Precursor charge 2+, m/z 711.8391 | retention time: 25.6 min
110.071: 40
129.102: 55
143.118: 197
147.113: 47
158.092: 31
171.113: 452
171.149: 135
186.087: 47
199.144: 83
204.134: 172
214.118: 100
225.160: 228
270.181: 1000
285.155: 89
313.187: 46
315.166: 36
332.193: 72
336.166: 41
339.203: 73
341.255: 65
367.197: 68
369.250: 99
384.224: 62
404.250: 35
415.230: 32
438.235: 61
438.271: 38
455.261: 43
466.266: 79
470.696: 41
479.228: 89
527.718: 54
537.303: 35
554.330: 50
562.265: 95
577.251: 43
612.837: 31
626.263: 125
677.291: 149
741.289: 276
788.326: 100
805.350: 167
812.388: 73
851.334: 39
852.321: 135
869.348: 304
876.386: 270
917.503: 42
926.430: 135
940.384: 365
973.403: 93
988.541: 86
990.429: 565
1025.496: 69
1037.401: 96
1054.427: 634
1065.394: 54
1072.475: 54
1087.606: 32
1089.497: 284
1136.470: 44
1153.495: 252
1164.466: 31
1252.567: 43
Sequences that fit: {"GLVVNAQDM[Oxidation]M[Oxidation]QGK": "almost certain"}
Molecular formula: C57H99N17O21S2; Precursor error: -0.4 ppm; Backbone bonds with an ion: 11 of 12; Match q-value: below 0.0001; Precursor neutral mass: 1421.664 Da
Annotated peaks:
y1 147.113
y2 204.134
y3 332.193
y4 479.228
y5 626.263
y6 741.289
y7 869.348
y8 940.384
y8 2+ 470.696
y9 1054.427
y9 2+ 527.718
y10 1153.495
y10 2+ 577.251
y11 1252.567
b2 171.113
b3 270.181
b4 369.250
b6 554.330
y1-H2O 129.102
y3-NH3 315.166
y4-CH4SO 415.230
y5-CH4SO 562.265
y6-CH4SO 677.291
y7-CH4SO 805.350
y7-H2O 851.334
y7-NH3 852.321
y8-CH4SO 876.386
y9-CH4SO 990.429
y9-NH3 1037.401
y10-CH4SO 1089.497
y10-NH3 1136.470
b5-NH3 466.266
b6-NH3 537.303
b9-H2O 926.430
a2 143.118
a4 341.255
int. NA-CO 158.092
int. VV-CO 171.149
int. NA 186.087
int. VV 199.144
int. VN 214.118
int. VNA 285.155
int. VVN 313.187
int. VVNA 384.224

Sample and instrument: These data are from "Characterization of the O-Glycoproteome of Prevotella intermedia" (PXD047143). The sample is from Prevotella intermedia ATCC 25611 = DSM 20706. Sample conditions: strain: ATCC 25611. Peptides were produced with trypsin as the protease. Instrument | Orbitrap Fusion Lumos.